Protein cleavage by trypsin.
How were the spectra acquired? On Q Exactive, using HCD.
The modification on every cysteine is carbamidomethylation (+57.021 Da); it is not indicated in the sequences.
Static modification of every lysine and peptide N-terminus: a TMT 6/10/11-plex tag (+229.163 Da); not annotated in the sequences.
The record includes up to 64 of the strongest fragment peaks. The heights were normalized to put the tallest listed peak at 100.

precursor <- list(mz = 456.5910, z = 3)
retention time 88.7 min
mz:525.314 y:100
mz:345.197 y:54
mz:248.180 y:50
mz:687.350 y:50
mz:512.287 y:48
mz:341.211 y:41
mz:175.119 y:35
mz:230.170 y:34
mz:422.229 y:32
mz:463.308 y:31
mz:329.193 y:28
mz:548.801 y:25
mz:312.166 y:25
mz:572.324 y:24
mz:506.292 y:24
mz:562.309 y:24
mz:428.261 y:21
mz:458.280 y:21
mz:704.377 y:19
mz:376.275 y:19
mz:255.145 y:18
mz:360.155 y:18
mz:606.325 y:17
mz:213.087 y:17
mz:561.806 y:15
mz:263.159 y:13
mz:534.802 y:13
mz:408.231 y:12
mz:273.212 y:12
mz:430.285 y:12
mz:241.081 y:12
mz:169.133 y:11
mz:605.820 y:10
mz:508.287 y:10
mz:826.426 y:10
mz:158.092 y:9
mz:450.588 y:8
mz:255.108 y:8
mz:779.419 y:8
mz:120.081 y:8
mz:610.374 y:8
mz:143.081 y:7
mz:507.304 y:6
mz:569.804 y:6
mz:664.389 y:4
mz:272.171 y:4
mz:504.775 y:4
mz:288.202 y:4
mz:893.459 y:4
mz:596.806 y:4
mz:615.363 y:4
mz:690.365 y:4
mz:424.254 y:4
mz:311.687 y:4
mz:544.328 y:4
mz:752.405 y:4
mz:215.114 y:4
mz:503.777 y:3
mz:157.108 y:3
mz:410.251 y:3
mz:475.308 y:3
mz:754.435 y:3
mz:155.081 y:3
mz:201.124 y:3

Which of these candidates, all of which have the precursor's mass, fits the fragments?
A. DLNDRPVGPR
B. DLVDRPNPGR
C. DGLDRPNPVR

Candidate A. Series b and y, matched ions: 14 for A, 5 for B and 3 for C.

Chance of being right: 99%
Peak identities: 155.081 = int. GP, 157.108 = y(1)-H2O, 158.092 = y(1)-NH3, 175.119 = y(1), 230.170 = intact tag, 255.145 = y(2)-NH3, 263.159 = y(5)++, 272.171 = y(2), 312.166 = y(3)-NH3, 329.193 = y(3), 341.211 = y(6)++, 345.197 = b(1), 410.251 = y(4)-H2O, 422.229 = b(5)++, 428.261 = y(4), 430.285 = a(2), 450.588 = precursor-H2O+++, 458.280 = b(2), 503.777 = y(9)-NH3++, 508.287 = y(5)-NH3, 512.287 = y(9)++, 525.314 = y(5), 544.328 = a(3), 548.801 = b(8)++, 572.324 = b(3), 664.389 = y(6)-NH3, 687.350 = b(4), 779.419 = y(7)-NH3, 826.426 = b(5)-NH3, 893.459 = y(8)-NH3